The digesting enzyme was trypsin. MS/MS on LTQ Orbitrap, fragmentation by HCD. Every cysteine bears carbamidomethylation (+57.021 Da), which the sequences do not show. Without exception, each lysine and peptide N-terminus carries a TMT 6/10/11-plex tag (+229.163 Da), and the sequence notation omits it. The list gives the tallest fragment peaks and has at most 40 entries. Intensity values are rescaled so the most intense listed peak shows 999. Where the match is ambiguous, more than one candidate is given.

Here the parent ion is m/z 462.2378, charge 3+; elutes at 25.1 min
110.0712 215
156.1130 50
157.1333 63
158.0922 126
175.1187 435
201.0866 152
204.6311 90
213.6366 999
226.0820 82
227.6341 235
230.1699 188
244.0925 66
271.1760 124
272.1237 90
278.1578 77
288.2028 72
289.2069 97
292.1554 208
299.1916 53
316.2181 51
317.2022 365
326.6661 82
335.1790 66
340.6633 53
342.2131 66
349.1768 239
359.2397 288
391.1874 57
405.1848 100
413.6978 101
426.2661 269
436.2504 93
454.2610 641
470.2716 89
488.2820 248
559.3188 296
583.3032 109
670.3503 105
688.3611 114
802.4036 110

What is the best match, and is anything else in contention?
SHENEAEALR
How sure: very strong

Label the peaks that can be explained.
110.0712 Imm-H, 158.0922 y1-NH3, 175.1187 y1, 201.0866 int. EA, 226.0820 int. EN-H2O, 227.6341 b2(2+), 230.1699 intact tag, 244.0925 int. EN, 271.1760 y2-NH3, 272.1237 int. AEA, 288.2028 y2, 289.2069 a1, 292.1554 b3(2+), 317.2022 b1, 340.6633 b4-NH3(2+), 342.2131 y3-NH3, 349.1768 b4(2+), 359.2397 y3, 405.1848 b5-NH3(2+), 413.6978 b5(2+), 426.2661 a2, 436.2504 b2-H2O, 454.2610 b2, 470.2716 y4-H2O, 488.2820 y4, 559.3188 y5, 583.3032 b3, 670.3503 y6-H2O, 688.3611 y6, 802.4036 y7

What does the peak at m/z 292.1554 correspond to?
m/z 292.1554 is assigned as b3(2+), that is, the first 3 residues (SHE), charge 2+.

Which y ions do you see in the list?
y1, y2, y3, y4, y5, y6 and y7.